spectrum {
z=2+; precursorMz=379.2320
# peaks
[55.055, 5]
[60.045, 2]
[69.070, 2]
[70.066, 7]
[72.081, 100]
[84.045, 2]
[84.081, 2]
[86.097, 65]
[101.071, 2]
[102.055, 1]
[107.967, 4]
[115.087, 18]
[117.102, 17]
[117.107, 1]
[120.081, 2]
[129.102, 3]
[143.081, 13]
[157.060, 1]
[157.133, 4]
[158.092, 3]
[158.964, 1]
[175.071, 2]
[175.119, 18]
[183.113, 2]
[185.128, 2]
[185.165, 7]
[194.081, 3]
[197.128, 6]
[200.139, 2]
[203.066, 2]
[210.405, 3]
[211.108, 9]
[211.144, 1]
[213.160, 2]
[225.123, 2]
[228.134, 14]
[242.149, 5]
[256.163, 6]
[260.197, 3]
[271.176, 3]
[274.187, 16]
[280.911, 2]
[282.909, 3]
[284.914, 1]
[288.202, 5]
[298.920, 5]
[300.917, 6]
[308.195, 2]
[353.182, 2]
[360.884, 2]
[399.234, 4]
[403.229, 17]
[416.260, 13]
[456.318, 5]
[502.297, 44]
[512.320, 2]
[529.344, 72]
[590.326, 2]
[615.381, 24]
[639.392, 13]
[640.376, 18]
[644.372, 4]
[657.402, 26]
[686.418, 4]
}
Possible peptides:
  EVLAGIR, probable
Modifications: none | Elemental formula: C33H60N10O10 | Precursor error: +0.1 ppm | Matched intensity: 50% | Cleavages seen: 4 of 6 | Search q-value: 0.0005
Assignments: y1 at 175.119, y2 at 288.202, y4 at 416.260, y5 at 529.344, y1-NH3 at 158.092, y2-NH3 at 271.176, y4-NH3 at 399.234, y5-NH3 at 512.320, b2-H2O at 211.108, a1 at 102.055, internal LA-CO at 157.133, internal LA at 185.128, internal VL-CO at 185.165, internal VL at 213.160, internal LAG at 242.149, imm. V at 72.081, imm. E-H2O at 84.045, imm. L/I at 86.097

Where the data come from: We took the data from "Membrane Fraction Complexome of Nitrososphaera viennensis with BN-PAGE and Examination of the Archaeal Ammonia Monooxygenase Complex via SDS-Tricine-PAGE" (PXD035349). The material is from Nitrososphaera viennensis EN76. Sample details: strain: EN76; material: membrane fraction; medium: freshwater medium with ammonium chloride and pyruvate; setting: continuous bioreactor culture; extract: n-dodecyl-beta-D-maltoside solubilised membrane proteins, gel bands. The protein sample was treated with trypsin for digestion. MS instrument: Q Exactive HF. Peaks come from MaxQuant's processed lists, in which most multiply charged fragments are given as 1+.